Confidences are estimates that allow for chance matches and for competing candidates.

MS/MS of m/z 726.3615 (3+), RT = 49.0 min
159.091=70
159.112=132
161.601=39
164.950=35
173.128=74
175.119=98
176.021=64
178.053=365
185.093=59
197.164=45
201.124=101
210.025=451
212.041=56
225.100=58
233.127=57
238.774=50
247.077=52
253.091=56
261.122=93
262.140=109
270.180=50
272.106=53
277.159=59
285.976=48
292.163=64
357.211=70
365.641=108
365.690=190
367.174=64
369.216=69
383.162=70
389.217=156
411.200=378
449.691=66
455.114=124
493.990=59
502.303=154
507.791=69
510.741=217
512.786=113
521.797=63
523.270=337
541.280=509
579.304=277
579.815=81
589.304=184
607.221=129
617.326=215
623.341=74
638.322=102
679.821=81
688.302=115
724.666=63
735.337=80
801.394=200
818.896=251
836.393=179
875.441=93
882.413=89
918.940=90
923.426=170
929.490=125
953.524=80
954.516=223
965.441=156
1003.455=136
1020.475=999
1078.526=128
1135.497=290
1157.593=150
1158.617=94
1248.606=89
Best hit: C[+39.9949]GVKLPYKIDPSTNC[+57.0215]NSIK (prob. 0.70)
Measured neutral mass: 2176.063 Da
What each peak is: y6 (735.337); y7 +T (836.393); y8 +S (923.426); y9 +P (1020.475); y9(2+) (510.741); y10 +D (1135.497); y11 +I (1248.606); y14(2+) +PYK (818.896); y15(2+) +L (875.441); b5 (541.280); b6 +P (638.322); b7 +Y (801.394); b8 +K (929.490); b9(2+) +I (521.797); b10 +D (1157.593); b10(2+) (579.304); y9-NH3 (1003.455); b5-H2O (523.270); b5-H2O(2+) (262.140); b9-H2O(2+) (512.786); a3 (272.106); int SI-CO (173.128); int PS (185.093); int SI (201.124); int PY-CO (233.127); int PY (261.122); int YK (292.163); int KID (357.211); int PYK (389.217); int KLPY (502.303); int PYKID (617.326)

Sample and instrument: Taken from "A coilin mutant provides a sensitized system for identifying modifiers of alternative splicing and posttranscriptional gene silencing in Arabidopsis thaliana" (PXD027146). This one is from Arabidopsis thaliana. Recorded for this sample: strain: Col-0; material: seedlings; time: 2 weeks old. The protein sample was treated with trypsin for digestion. Acquired on Q Exactive with HCD.